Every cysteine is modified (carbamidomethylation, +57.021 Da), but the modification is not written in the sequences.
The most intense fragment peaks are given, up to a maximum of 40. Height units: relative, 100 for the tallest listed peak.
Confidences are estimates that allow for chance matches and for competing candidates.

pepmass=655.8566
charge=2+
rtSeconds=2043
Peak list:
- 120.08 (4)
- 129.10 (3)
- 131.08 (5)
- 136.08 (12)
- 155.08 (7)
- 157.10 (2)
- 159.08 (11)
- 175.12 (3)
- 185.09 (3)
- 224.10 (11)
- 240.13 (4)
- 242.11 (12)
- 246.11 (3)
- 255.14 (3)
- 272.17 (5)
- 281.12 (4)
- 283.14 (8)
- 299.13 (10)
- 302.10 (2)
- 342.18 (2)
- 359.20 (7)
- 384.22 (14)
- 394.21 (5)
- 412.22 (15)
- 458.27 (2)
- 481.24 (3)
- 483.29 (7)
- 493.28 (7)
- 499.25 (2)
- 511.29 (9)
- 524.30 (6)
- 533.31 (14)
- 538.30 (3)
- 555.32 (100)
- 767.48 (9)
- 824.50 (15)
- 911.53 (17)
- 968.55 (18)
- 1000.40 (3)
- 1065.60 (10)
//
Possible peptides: {"SASPGSGIVPVSPR": "very high"}
Calculated mass: 1309.6990 Da
Precursor error: -0.3 ppm
Intensity explained: 79%
Source protein: Transcription factor E2F8 (E2F8, A0AVK6)
Position in protein: 751-764
Taxon: Homo sapiens
Precursor neutral mass: 1309.699 Da
Order not fixed by the main ion series: S1-A2, I8-V9
Assignments: a2 at 131.08; internal PG at 155.08; internal SP-CO at 157.10; b2 at 159.08; y1 at 175.12; internal SP at 185.09; internal SPG-H2O at 224.10; internal SPG at 242.11; b3 at 246.11; y2-NH3 at 255.14; y2 at 272.17; internal PGSG at 299.13; y3-NH3 at 342.18; y3 at 359.20; internal PGSGI at 412.22; y4 at 458.27; internal PGSGIV at 511.29; y11-H2O 2+ at 524.30; y11 2+ at 533.31; y5-NH3 at 538.30; y5 at 555.32; y7 at 767.48; y8 at 824.50; y9 at 911.53; y10 at 968.55; y11 at 1065.60

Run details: Material from Homo sapiens was analysed. The fragments were produced by HCD.